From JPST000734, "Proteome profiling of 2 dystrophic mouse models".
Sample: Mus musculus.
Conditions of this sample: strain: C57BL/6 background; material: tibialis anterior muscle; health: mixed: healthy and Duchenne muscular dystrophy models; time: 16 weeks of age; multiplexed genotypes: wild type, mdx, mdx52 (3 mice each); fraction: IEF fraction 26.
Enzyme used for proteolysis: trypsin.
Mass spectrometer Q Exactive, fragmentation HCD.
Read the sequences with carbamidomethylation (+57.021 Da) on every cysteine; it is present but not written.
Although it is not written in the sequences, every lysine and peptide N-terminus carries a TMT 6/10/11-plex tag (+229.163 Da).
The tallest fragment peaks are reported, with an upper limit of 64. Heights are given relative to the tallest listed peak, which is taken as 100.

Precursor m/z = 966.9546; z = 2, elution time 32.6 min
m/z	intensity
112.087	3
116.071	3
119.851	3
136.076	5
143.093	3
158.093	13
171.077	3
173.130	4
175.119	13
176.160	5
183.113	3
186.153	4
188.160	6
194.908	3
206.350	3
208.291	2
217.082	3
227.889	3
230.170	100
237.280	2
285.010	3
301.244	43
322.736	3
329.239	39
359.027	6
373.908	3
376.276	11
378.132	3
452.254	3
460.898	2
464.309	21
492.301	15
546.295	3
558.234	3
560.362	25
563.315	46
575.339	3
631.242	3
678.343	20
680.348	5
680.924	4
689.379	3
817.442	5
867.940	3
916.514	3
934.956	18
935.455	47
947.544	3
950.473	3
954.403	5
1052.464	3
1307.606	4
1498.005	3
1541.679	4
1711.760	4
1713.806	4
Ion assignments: immonium R-NH3 (112.087); immonium Y (136.076); y1-NH3 (158.093); y1 (175.119); intact tag (230.170); a1 (301.244); b1 (329.239); a2 (464.309); b2 (492.301); y5 (563.315); b3-CH4SO (575.339); y6 (678.343); b4-CH4SO (689.379); b5-CH4SO (817.442); b6-CH4SO (916.514); parent-CH4SO++ (934.956); y9 (1052.464)
ID: VYM(ox)NQVCDDTVTSR
Confidence in the match: very likely, 90%
Molecular formula: C76[13C]4H130N21[15N]O29S2; Theoretical neutral mass: 1931.8920 Da; Mass error: +1.4 ppm; Backbone bonds with an ion: 6 of 13; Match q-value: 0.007; Species: Mus musculus; Precursor neutral mass: 1931.895 Da; Residues the ladder does not order: M3-Q5, V6-D8, T10-S13